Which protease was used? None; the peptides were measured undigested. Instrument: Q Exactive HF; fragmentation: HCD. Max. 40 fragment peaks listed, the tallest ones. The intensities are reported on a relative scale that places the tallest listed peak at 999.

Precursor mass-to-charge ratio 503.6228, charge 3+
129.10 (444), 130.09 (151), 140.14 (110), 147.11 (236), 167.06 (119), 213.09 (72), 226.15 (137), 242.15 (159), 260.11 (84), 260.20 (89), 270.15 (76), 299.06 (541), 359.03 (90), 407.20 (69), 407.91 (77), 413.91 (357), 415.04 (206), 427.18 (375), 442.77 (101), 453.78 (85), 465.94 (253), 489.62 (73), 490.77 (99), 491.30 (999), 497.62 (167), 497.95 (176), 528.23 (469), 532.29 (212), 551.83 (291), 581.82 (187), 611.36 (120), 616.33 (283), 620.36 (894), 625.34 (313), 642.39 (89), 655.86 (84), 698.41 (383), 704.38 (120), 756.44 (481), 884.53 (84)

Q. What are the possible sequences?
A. (ac)-AGVHTVRVSNVSLK
Confidence in the match: almost certain, 99%
Other candidates: none found

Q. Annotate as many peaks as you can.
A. 620.36 y_11²⁺, 129.10 y_1-H2O, 698.41 y_13²⁺, 413.91 y_11³⁺, 625.34 b_12²⁺, 551.83 y_10²⁺, 616.33 b_12-H2O²⁺, 465.94 y_13³⁺, 147.11 y_1, 532.29 b_10²⁺, 581.82 b_11²⁺, 497.95 p-H2O³⁺ isotope, 497.62 p-H2O³⁺, 242.15 a_3, 130.09 y_1-NH3, 611.36 y_11-H2O²⁺, 442.77 y_8-H2O²⁺, 260.20 y_2, 884.53 y_8-H2O, 270.15 b_3, 407.20 b_4